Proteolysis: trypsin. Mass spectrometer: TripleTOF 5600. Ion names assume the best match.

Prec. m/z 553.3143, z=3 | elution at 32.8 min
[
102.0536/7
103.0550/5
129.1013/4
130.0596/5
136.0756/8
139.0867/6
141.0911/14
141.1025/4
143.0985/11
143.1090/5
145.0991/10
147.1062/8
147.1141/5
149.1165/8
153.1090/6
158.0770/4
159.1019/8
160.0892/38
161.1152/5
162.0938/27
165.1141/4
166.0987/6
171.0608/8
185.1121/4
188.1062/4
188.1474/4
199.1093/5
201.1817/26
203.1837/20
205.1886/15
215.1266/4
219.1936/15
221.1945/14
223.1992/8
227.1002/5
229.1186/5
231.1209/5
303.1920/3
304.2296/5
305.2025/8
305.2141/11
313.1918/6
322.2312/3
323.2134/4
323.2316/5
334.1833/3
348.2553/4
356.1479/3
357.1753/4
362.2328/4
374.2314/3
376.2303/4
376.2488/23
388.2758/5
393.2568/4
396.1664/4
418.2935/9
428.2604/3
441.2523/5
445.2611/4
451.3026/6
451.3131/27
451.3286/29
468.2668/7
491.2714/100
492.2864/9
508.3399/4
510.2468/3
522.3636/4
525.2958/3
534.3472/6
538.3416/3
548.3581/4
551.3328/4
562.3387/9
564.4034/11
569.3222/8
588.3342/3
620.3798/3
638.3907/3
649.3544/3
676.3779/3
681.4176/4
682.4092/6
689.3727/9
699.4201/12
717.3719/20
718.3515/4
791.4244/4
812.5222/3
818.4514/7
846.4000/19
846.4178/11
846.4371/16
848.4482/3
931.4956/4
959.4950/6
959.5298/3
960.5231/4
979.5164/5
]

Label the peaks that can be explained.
[(102.0536, "imm E"), (305.2141, "whole tag"), (348.2553, "a1"), (376.2488, "b1"), (451.3131, "y1"), (491.2714, "b2"), (534.3472, "y2-18"), (588.3342, "b3"), (681.4176, "y3-18"), (682.4092, "y3-17"), (689.3727, "a4"), (717.3719, "b4"), (812.5222, "y4"), (846.4178, "b5"), (959.4950, "b6")]

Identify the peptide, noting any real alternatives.
[iTRAQ8plex]-ADPEELFTK[iTRAQ8plex] (0.99)

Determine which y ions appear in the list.
y1 and y4.

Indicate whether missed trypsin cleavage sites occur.
No missed cleavages.

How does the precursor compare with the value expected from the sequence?
That is an error of +1.6 ppm, since the calculated m/z is 553.3134.

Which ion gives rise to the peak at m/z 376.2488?
That peak, m/z 376.2488, is b1: the first residue (A), charge 1+.